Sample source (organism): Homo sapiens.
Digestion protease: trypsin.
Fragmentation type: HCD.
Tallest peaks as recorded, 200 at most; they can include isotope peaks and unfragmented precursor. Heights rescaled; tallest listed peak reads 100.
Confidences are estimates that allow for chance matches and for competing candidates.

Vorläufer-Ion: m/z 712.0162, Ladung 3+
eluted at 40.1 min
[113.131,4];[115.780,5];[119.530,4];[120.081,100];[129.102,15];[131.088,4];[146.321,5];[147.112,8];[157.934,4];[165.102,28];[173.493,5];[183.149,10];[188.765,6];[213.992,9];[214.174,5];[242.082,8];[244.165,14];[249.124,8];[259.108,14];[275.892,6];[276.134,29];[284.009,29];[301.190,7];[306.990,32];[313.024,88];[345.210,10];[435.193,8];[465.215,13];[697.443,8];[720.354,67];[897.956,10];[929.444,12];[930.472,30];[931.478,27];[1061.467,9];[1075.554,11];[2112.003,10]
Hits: {"FQPPHVHM(ox)VDPIPYDTPK": "good"}
Mods: oxidation on M8
Theoretical neutral mass: 2133.0353 Da
Precursor error: -4.0 ppm
Intensity explained: 39%
Bond coverage: 5 of 17
Protein: Metallophosphoesterase MPPED2 (MPPED2, Q15777)
Location: 36-53
Organism: Homo sapiens
Measured neutral mass: 2133.027 Da
What each peak is: 147.112: y1 | 244.165: y2 | 345.210: y3 | 720.354: y6 | 276.134: b2 | 129.102: y1-H2O | 259.108: b2-NH3 | 120.081: imm F